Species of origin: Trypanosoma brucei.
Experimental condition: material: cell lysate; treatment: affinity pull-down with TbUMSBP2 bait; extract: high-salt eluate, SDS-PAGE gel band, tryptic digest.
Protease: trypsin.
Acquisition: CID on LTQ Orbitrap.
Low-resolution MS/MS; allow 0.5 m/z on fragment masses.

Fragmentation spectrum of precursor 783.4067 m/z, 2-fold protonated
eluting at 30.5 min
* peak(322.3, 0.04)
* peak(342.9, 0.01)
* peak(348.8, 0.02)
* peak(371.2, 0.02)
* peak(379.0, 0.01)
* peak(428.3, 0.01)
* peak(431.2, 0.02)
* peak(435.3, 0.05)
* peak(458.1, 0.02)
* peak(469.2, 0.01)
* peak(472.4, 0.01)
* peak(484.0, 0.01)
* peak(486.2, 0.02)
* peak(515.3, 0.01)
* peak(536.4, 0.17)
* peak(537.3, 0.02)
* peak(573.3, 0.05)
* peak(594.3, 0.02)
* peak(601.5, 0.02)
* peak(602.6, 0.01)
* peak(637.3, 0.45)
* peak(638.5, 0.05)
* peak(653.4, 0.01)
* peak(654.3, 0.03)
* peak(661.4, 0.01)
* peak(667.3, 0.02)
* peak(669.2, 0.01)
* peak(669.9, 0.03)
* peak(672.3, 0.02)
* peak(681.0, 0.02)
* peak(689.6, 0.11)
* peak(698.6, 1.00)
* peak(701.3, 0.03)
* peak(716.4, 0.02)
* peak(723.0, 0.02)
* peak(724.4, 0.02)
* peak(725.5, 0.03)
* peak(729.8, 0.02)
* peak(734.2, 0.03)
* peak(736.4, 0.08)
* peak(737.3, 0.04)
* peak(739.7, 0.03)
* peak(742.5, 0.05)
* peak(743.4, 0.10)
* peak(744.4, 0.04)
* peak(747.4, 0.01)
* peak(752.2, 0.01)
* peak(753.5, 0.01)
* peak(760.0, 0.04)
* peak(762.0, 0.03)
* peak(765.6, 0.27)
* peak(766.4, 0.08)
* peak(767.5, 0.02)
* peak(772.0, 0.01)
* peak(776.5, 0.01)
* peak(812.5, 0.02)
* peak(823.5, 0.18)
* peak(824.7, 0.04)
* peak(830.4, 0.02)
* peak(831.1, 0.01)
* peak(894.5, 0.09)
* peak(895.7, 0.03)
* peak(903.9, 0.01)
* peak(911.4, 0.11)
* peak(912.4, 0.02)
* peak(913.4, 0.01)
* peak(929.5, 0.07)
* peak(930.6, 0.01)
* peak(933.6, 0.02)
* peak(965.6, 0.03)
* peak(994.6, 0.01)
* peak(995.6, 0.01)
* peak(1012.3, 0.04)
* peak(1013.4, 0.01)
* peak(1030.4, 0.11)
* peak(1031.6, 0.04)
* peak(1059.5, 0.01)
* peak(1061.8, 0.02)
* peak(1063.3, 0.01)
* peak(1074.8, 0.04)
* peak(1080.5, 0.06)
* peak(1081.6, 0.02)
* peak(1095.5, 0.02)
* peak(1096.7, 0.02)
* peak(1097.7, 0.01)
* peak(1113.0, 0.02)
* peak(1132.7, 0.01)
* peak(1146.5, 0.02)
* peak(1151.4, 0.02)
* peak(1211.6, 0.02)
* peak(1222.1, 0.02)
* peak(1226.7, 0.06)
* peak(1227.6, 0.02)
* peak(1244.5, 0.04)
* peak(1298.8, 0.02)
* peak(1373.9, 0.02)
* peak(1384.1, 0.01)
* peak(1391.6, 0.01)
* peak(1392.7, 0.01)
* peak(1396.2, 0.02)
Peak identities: 322.3 = y(2)+, 435.3 = y(3)+, 536.4 = y(4)+, 537.3 = y(4)+ isotope, 573.3 = a(6)+, 637.3 = y(5)+, 638.5 = y(5)+ isotope, 654.3 = b(7)-H2O+, 672.3 = b(7)+, 689.6 = y(13)-H2O++, 698.6 = y(13)++, 736.4 = y(6)+, 737.3 = y(6)+ isotope, 743.4 = b(8)+, 744.4 = b(8)+ isotope, 823.5 = y(7)+, 824.7 = y(7)+ isotope, 894.5 = y(8)+, 895.7 = y(8)+ isotope, 911.4 = b(10)-H2O+, 912.4 = b(10)-H2O+ isotope, 929.5 = b(10)+, 930.6 = b(10)+ isotope, 965.6 = y(9)+, 1030.4 = b(11)+, 1080.5 = y(10)+, 1081.6 = y(10)+ isotope, 1226.7 = b(13)-H2O+, 1227.6 = b(13)-H2O+ isotope, 1244.5 = b(13)+
Best hit: VAPFADAASVTTIM(ox)R [near certain]
Elemental formula: C68H112N18O22S
Mass error: +4.4 ppm
Explained intensity: 66%
Cleavages seen: 10 of 14
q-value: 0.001